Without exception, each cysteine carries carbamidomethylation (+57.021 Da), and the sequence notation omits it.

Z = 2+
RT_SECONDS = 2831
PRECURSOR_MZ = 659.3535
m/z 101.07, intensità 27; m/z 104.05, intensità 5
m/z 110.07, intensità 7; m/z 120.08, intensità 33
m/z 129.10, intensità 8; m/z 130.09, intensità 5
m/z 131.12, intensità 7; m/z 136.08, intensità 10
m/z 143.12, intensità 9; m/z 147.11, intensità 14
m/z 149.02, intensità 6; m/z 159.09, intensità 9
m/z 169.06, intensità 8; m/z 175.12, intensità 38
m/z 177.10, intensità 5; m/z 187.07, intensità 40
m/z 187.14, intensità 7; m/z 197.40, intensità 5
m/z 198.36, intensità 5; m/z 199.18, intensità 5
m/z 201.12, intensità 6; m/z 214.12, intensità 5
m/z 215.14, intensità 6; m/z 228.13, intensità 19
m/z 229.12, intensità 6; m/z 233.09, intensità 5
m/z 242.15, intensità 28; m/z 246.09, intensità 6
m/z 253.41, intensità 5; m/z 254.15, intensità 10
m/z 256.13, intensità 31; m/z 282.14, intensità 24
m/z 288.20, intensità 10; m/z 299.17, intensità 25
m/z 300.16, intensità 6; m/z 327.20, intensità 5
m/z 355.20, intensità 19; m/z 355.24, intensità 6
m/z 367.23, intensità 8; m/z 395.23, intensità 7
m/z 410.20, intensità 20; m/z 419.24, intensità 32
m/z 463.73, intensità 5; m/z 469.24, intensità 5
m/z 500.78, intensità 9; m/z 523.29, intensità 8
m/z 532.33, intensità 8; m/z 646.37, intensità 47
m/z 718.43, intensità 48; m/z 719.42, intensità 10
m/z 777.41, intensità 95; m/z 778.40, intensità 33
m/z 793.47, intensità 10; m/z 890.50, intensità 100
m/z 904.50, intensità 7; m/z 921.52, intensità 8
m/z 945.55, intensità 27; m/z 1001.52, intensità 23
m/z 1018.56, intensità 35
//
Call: EGLQLMNLMLR (confidence 99%)
Modified residues: none; Elemental formula: C56H100N16O16S2; Theoretical neutral mass: 1316.6945 Da; Backbone bonds with an ion: 9 of 10; Source protein: Beta-catenin-like protein 1 (CTNNBL1, Q8WYA6); Order not fixed by the main ion series: E1-G2
Explained peaks:
| m/z | ion |
|---|---|
| 101.07 | imm(Q) |
| 104.05 | imm(M) |
| 169.06 | b2-18 |
| 175.12 | y1 |
| 187.07 | b2 |
| 228.13 | int(NL) |
| 242.15 | int(LQ) |
| 246.09 | int(MN) |
| 282.14 | b3-18 |
| 288.20 | y2 |
| 299.17 | int(GLQ) |
| 300.16 | b3 |
| 410.20 | b4-18 |
| 419.24 | y3 |
| 523.29 | b5-18 |
| 532.33 | y4 |
| 646.37 | y5 |
| 777.41 | y6 |
| 890.50 | y7 |
| 1001.52 | y8-17 |
| 1018.56 | y8 |

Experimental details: Species: Homo sapiens. Recorded for this sample: run type: fraction series; strain: Hep3B; material: cells; health: hepatocellular carcinoma; method: Q Exactive, data-dependent LC-MS/MS; fraction: fraction 17. Fragmented using HCD.